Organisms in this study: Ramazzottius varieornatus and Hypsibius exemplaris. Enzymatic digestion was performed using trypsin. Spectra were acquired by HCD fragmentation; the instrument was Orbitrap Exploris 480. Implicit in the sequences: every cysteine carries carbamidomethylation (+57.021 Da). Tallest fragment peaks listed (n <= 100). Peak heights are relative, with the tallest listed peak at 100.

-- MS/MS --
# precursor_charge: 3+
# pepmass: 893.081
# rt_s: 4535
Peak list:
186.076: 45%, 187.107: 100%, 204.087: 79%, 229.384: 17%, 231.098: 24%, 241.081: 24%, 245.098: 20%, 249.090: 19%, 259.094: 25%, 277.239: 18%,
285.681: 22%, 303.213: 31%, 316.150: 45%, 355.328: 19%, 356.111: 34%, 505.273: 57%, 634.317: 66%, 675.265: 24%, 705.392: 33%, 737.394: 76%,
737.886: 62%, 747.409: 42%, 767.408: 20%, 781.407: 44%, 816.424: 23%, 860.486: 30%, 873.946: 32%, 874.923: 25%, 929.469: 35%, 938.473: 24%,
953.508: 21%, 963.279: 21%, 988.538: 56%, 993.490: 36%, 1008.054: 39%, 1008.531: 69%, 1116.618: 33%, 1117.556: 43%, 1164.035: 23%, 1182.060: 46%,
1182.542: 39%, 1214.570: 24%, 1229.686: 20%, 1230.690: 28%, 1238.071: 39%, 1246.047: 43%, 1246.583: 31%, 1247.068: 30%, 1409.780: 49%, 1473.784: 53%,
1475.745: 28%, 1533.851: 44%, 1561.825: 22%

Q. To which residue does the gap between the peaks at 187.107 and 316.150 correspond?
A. The gap equals 129.043 and corresponds to glutamate (E), which has a residue mass of 129.043.

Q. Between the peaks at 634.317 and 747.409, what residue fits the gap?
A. It works out to 113.092, which fits leucine or isoleucine (L/I) (residue mass 113.084).

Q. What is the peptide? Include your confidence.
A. SVEEDDQQDASPM[Oxidation]IQQLIESDRK
Posterior probability: 0.99
Alternative assignments: none

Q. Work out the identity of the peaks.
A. 303.213 is y2; 505.273 is y4; 634.317 is y5; 747.409 is y6; 860.486 is y7; 988.538 is y8; 1116.618 is y9; 1229.686 is y10; 1473.784 is y12; 737.394 is y12²⁺; 816.424 is y14²⁺; 873.946 is y15²⁺; 1246.047 is y21²⁺; 187.107 is b2; 316.150 is b3; 1409.780 is y12-CH4SO; 705.392 is y12-CH4SO²⁺; 929.469 is y16-NH3²⁺; 993.490 is y17-NH3²⁺; 1230.690 is y10 iso1

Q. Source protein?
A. Uncharacterized protein (RvY_03897-1, A0A1D1UWP9, Ramazzottius varieornatus), residues 26 to 48.

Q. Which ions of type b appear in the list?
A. b2 and b3.

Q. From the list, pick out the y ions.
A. y2, y4, y5, y6, y7, y8, y9, y10, y12, y14, y15 and y21.

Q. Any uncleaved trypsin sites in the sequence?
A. 1 skipped, after R22.